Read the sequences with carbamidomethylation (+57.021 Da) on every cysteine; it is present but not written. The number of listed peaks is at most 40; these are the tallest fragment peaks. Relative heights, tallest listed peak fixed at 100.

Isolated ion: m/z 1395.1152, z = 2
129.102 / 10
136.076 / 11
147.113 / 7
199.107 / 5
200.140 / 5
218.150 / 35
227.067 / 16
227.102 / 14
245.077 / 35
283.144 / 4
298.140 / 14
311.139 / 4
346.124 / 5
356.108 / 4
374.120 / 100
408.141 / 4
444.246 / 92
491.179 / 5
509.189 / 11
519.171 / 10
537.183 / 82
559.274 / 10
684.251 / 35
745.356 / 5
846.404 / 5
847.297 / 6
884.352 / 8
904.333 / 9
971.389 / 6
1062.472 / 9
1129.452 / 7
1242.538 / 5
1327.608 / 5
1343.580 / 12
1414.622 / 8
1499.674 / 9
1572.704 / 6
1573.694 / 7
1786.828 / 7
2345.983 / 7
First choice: [Acetyl]-SDEYFYGVTLSASHQSETWDPEAK
Confidence: near certain
Error: +0.6 ppm | Intensity explained: 89% | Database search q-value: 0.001 | Neutral mass: 2788.216 Da | Order not shown by the fragments: S1-D2, Y6-G7, T9-L10, S11-A12, S13-Q15, S16-E17, P21-E22
Assignments: 129.102 -> y1-H2O, 136.076 -> imm Y, 147.113 -> y1, 199.107 -> internal PE-CO, 200.140 -> y2-H2O, 218.150 -> y2, 227.067 -> b2-H2O, 227.102 -> internal PE, 245.077 -> b2, 283.144 -> internal YF-CO, 298.140 -> internal PEA, 311.139 -> internal YF, 346.124 -> a3, 356.108 -> b3-H2O, 374.120 -> b3, 408.141 -> internal DEY, 444.246 -> y4, 509.189 -> a4, 519.171 -> b4-H2O, 537.183 -> b4, 559.274 -> y5, 684.251 -> b5, 745.356 -> y6, 846.404 -> y7, 904.333 -> b7, 1062.472 -> y9, 1414.622 -> y12, 1572.704 -> y14, 1786.828 -> y16, 2345.983 -> b20

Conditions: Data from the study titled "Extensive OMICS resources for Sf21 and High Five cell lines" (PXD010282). Organisms in this study: Spodoptera frugiperda and Trichoplusia ni. Proteins were subjected to digestion with trypsin. Fragment m/z values are singly charged equivalents where a charge could be assigned, and as recorded otherwise.